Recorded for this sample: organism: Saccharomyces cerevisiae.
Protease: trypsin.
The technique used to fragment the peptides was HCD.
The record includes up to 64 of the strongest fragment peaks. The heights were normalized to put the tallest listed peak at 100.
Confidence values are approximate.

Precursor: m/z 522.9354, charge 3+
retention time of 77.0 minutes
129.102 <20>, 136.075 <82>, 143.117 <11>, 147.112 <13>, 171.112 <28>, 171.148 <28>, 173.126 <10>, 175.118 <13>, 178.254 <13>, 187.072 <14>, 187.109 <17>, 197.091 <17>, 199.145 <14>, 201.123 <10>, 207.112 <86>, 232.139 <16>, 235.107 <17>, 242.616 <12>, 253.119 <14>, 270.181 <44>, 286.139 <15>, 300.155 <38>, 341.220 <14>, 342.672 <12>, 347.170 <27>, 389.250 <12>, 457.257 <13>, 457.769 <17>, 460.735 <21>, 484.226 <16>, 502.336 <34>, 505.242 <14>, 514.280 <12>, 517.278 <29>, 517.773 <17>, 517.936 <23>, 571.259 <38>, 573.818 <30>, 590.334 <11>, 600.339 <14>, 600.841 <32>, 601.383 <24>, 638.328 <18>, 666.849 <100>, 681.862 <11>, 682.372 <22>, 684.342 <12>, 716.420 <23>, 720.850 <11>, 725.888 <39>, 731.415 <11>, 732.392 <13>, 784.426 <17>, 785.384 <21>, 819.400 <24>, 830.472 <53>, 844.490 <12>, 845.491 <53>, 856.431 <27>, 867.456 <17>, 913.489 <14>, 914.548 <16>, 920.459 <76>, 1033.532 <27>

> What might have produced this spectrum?
AYGELITNDKWTR
Match confidence: 99%

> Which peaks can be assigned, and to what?
136.08,imm(Y)
175.12,y(1)
207.11,a(2)
235.11,b(2)
300.16,internal GEL
460.74,y(7) 2+
517.28,y(8) 2+
573.82,y(9) 2+
590.33,y(4)
638.33,y(10) 2+
666.85,y(11) 2+
819.40,y(6)
920.46,y(7)
1033.53,y(8)

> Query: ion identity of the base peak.
The peak at m/z 666.849 belongs to y(11) 2+, i.e. the last 11 residues (GELITNDKWTR), charge 2+.

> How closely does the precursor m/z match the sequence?
The calculated m/z comes out at 522.9352, for an error of +0.4 ppm.

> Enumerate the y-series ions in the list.
y1, y4, y6, y7, y8, y9, y10 and y11.